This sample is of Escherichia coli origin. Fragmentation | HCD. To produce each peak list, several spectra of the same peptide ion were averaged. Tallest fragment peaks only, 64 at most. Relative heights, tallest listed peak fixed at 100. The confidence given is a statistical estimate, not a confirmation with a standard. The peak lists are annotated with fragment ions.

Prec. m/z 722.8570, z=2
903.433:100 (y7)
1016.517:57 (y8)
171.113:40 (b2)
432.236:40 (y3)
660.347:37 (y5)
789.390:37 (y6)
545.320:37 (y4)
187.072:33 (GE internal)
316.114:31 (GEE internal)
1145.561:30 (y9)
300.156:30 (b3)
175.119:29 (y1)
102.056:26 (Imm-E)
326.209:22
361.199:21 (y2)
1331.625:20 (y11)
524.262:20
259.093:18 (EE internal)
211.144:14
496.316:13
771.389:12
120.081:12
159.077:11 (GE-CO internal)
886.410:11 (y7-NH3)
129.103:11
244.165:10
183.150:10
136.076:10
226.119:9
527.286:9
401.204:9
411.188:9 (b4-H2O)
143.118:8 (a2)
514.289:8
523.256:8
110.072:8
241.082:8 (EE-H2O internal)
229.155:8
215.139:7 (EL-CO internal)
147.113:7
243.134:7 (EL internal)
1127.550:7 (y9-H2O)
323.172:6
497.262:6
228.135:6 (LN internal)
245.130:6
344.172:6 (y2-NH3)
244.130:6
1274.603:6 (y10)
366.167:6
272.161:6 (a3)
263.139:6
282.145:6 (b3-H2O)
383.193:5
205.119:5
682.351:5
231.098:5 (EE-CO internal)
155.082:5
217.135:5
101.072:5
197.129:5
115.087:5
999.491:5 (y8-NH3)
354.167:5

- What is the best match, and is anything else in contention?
  1) LGEELNEDIAWR, confident, 99%

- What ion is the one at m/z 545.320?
  m/z 545.320 = y4; the last 4 residues (IAWR), charge 1+.

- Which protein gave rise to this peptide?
  Phosphomannomutase (manB, P24175), residues 16 to 27.